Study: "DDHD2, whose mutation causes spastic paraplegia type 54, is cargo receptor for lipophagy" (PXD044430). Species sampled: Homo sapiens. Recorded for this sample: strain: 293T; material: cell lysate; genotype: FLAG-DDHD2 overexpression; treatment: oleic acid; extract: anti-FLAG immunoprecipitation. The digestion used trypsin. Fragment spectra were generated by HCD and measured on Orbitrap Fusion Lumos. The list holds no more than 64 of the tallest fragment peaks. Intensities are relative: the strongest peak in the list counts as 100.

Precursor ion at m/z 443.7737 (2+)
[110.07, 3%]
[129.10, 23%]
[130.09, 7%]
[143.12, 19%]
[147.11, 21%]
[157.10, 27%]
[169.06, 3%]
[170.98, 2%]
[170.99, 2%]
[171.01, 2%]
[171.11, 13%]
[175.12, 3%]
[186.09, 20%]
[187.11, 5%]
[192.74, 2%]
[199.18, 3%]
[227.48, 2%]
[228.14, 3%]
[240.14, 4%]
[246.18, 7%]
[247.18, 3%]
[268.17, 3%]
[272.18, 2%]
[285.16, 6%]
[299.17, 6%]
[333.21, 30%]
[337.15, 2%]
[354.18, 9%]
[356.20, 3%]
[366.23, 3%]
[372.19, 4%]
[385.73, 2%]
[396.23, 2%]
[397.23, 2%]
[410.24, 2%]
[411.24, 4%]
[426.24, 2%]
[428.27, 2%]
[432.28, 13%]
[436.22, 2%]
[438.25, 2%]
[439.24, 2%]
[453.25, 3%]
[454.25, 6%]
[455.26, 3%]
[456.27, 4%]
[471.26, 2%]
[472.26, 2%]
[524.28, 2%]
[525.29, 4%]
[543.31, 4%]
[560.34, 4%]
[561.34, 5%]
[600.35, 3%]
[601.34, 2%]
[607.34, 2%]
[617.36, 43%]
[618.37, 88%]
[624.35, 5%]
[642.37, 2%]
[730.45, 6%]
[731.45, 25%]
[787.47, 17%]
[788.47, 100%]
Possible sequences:
#1 VGIGQVSVK - 99%
Mods: none
Error: +5.0 ppm
Intensity explained: 37%
Bond coverage: 8 of 8
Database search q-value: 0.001
Protein: Triacylglycerol hydrolase DDHD2 (DDHD2, O94830)
Residues: 483-491
Observed mass: 885.533 Da
Termini: one end was not made by the enzyme
Order taken from the database: none
Identified fragments:
617.36 y6
333.21 y3
157.10 b2
129.10 a2
147.11 y1
787.47 y8
432.28 y4
130.09 y1-NH3
246.18 y2
285.16 int. GQV
299.17 int. IGQ
730.45 y7
372.19 int. GQVS
543.31 y5-NH3
560.34 y5
455.26 b5
228.14 int. GIG
356.20 int. GIGQ